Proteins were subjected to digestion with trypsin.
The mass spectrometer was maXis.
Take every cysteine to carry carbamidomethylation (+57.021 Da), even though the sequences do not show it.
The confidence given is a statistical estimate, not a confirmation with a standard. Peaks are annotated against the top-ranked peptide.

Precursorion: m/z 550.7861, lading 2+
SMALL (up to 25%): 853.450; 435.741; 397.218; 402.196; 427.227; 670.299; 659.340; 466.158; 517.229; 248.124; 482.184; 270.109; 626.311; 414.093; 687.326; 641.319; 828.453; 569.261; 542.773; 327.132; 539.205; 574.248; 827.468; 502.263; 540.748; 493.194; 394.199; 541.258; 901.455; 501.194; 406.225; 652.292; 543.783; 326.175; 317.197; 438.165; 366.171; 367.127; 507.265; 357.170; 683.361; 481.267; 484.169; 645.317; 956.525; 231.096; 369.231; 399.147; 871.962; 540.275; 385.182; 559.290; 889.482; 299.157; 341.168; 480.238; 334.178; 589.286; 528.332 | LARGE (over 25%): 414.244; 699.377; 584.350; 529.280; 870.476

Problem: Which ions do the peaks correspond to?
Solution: 317.197: y3; 414.244: y4; 584.350: y6; 699.377: y7; 870.476: y8; 435.741: y8++; 231.096: b2; 402.196: b3; 517.229: b4; 574.248: b5; 687.326: b6; 397.218: y4-NH3; 853.450: y8-NH3; 427.227: y8-NH3++; 670.299: b6-NH3

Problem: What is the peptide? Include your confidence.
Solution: TEK[Carbamyl]DGIPAAR
Conf.: 0.90
Could also be: none in contention

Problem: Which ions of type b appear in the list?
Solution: b2, b3, b4, b5 and b6.

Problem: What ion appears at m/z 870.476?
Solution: The m/z 870.476 peak is y8, meaning the last 8 residues (KDGIPAAR), charge 1+.

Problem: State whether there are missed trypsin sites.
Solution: Count: 0.

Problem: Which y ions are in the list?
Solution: y3, y4, y6, y7 and y8.